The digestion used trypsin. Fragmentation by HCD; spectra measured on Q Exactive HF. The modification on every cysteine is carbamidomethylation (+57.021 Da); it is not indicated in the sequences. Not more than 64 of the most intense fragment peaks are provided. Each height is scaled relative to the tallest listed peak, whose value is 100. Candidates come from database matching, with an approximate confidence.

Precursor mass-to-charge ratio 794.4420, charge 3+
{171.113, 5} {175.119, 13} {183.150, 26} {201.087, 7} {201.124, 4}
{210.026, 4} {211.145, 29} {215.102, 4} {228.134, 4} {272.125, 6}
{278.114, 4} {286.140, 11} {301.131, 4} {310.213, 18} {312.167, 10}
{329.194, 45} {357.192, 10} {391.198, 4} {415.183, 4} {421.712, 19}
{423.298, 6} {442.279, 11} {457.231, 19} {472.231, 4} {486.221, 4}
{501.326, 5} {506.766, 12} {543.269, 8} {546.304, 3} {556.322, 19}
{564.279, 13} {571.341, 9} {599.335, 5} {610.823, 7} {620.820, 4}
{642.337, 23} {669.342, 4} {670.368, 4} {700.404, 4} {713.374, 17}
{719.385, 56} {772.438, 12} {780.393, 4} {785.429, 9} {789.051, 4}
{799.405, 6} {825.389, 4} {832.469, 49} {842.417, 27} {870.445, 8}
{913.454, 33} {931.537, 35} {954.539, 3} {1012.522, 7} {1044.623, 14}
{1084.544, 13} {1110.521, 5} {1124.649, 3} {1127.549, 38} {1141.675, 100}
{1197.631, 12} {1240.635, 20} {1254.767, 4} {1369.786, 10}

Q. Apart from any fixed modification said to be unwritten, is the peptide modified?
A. Yes, it bears carbamylation on K3.

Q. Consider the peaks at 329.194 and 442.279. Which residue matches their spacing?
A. The distance between the peaks is 113.085, which fits the residue mass of leucine or isoleucine (L/I), 113.084.

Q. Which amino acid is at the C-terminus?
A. R, arginine.

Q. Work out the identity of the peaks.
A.
171.113,int. AV
175.119,y1
183.150,int. LP-CO
201.087,int. AE
211.145,int. LP
215.102,int. VD
228.134,int. NI
272.125,int. AEA
278.114,int. YN
286.140,int. AVD
301.131,b2
310.213,int. PLV
312.167,y3-NH3
329.194,y3
357.192,b6++
391.198,int. LYN
415.183,int. EAVD
421.712,b7++
423.298,int. LPLV
442.279,y4
457.231,b8++
472.231,b3
506.766,b9++
543.269,b4
556.322,y5
564.279,b10++
571.341,y10++
620.820,b11++
642.337,b5
669.342,b12++
700.404,int. PLVLYN
713.374,b6
719.385,y6
825.389,b7-NH3
832.469,y7
842.417,b7
913.454,b8
931.537,y8
1012.522,b9
1044.623,y9
1110.521,b10-NH3
1124.649,y10-NH3
1127.549,b10
1141.675,y10
1240.635,b11
1254.767,y11
1369.786,y12

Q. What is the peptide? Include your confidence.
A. HYK(+43.01)AVAEAVDLPLVLYNIPGR [probable]

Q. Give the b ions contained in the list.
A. b2, b3, b4, b5, b6, b7, b8, b9, b10, b11 and b12.

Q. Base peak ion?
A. That's y10 at m/z 1141.675, in other words the last 10 residues (PLVLYNIPGR), charge 1+.